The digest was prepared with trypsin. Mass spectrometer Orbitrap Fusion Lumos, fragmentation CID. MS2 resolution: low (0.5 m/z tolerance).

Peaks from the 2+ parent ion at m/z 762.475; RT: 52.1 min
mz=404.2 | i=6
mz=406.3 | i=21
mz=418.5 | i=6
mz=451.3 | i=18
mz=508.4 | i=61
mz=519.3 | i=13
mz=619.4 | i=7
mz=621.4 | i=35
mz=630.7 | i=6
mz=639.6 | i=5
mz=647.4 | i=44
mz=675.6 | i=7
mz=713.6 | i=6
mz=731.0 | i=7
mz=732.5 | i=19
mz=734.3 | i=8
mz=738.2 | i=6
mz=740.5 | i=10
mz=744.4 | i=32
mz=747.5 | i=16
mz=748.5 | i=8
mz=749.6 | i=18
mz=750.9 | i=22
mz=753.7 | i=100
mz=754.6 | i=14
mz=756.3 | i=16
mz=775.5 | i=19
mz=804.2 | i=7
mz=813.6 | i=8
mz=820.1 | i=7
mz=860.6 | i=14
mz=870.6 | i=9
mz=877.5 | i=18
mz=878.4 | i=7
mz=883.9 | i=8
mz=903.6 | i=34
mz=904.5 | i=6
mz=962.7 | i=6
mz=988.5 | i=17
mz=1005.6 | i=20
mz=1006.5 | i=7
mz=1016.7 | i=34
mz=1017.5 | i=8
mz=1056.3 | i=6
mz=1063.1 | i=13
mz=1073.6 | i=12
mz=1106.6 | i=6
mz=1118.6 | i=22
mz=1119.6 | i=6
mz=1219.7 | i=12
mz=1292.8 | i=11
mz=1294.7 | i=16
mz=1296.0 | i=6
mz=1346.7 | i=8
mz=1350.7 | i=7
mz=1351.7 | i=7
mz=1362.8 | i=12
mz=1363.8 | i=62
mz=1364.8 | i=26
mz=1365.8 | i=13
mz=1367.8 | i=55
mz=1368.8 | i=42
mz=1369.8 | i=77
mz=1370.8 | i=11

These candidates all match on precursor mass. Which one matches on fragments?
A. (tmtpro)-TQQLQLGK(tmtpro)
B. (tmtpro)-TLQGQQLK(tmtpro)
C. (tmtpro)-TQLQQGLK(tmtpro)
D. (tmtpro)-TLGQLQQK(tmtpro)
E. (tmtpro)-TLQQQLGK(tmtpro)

(tmtpro)-TLQQQLGK(tmtpro) (E). For the b and y ions, the match counts are 10 for A, 9 for B, 10 for C, 7 for D and 14 for E.

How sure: 99%
Peak annotations: b_1 at 406.3, y_1 at 451.3, y_2 at 508.4, b_2 at 519.3, a_3 at 619.4, y_3 at 621.4, b_3 at 647.4, y_4-NH3 at 732.5, a_4 at 747.5, y_4 at 749.6, p-H2O++ at 753.7, b_4 at 775.5, y_5-NH3 at 860.6, y_5 at 877.5, y_5 13C at 878.4, b_5 at 903.6, b_5 13C at 904.5, y_6 at 1005.6, y_6 13C at 1006.5, b_6 at 1016.7, b_6 13C at 1017.5, b_7 at 1073.6, y_7 at 1118.6, y_7 13C at 1119.6